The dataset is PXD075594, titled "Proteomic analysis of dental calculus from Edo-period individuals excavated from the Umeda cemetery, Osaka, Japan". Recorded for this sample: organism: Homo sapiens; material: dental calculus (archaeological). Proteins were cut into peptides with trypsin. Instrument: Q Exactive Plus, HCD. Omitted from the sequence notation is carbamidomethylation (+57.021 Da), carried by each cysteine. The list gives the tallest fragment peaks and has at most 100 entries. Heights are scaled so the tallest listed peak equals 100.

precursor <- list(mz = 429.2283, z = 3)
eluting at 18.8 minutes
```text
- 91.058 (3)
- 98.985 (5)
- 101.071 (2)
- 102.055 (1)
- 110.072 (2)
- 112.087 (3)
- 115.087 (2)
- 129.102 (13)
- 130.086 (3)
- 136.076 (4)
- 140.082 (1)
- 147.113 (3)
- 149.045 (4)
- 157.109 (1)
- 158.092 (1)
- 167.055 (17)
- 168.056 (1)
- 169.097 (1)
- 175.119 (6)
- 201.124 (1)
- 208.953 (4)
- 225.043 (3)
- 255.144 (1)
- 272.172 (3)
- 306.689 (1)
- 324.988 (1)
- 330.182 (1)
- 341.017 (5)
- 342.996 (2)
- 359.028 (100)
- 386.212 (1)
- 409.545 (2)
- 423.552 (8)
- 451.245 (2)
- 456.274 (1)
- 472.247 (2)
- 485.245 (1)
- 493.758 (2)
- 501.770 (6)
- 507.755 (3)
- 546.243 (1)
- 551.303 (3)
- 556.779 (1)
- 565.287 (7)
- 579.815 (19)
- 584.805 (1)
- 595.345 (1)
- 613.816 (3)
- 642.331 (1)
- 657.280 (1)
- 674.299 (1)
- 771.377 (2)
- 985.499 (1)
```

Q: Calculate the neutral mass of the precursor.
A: Take the m/z, subtract 1.00728, multiply what remains by 3, and you get 1284.663 Da.

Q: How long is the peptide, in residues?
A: Number of residues: 9.

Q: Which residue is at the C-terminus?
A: It is arginine (R).

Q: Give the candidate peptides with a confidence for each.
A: RWLRQCNPR (firm)

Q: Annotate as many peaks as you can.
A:
* 175.119 = y1
* 272.172 = y2
* 386.212 = y3
* 546.243 = y4
* 674.299 = y5
* 472.247 = y7++
* 565.287 = y8++
* 456.274 = b3
* 306.689 = b4++
* 507.755 = b7++
* 157.109 = y1-H2O
* 158.092 = y1-NH3
* 255.144 = y2-NH3
* 657.280 = y5-NH3
* 556.779 = y8-NH3++
* 595.345 = b4-NH3
* 423.552 = p-NH3+++
* 101.071 = immonium Q
* 112.087 = immonium R-NH3

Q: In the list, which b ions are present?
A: b3, b4 and b7.

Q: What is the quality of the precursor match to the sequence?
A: We calculate m/z 429.2280, so the error is +0.7 ppm.